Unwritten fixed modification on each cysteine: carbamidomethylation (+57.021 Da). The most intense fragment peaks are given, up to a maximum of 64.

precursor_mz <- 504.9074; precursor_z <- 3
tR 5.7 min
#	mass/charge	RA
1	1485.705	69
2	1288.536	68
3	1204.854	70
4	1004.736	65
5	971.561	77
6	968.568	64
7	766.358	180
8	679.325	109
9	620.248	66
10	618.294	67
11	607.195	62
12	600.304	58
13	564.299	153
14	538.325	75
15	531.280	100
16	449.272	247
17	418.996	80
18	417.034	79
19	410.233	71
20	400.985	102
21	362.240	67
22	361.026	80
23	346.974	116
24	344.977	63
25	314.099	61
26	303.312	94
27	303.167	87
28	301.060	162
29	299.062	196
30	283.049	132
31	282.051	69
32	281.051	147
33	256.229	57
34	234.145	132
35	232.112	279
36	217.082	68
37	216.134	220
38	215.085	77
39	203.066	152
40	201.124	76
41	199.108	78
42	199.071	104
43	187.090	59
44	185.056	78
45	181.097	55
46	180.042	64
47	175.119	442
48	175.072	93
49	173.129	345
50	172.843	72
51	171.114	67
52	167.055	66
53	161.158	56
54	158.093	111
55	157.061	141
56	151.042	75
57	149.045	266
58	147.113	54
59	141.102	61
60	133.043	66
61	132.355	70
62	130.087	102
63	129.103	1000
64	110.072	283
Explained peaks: y_1 (147.113) | y_2 (234.145) | y_3 (362.240) | y_4 (449.272) | y_5 (564.299) | y_6 (679.325) | y_7 (766.358) | b_2 (216.134) | b_5 (531.280) | y_1-H2O (129.103) | y_1-NH3 (130.087) | b_2-NH3 (199.108) | b_6-H2O (600.304)
Putative peptide: KSLSDSESDDSKSK [0.99]
Mods: none
Chemical formula: C59H101N17O29
Calculated monoisotopic mass: 1511.6951 Da
Precursor mass error: +3.5 ppm
Intensity explained: 31%

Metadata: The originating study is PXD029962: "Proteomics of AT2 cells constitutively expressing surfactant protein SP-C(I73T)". The origin of the sample is Mus musculus. Conditions of this sample: strain: C57BL/6J; material: isolated lung alveolar type 2 cells; genotype: Sftpc I73T knock-in with Emc3 deletion in AT2 cells (I73T/CreERT;Emc3 flox/flox). The protease used was trypsin. Instrument: Q Exactive HF; fragmentation: HCD.